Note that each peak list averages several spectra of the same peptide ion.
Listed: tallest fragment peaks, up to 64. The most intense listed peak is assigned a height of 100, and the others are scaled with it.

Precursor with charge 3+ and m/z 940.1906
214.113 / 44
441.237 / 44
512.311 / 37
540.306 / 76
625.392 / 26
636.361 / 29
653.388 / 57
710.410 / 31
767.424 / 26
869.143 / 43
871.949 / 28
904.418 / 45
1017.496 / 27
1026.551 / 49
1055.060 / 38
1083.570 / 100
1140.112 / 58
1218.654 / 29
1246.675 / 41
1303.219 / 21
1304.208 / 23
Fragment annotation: 1083.570 y23^2+ | 540.306 b6 | 1140.112 y24^2+ | 653.388 b7 | 1026.551 y21^2+ | 904.418 y9 | 214.113 b2 | 441.237 b5 | 869.143 y28^3+ | 1246.675 y27^2+ | 1055.060 y22^2+ | 512.311 a6 | 710.410 b8 | 636.361 b7-NH3 | 871.949 y18^2+ | 1017.496 y10 | 625.392 a7 | 767.424 b9
Top hit: NVIGGVLGGPLVAAGTVQVVLGSFHQGGSK
Probability correct: 0.90
Chemical formula: C126H208N36O37; Cleavages seen: 10 of 29; Order not shown by the fragments: N1-V2, P10-V12, A13-V20, G22-K30

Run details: The specimen is from Zea mays. Peptides were fragmented with CID.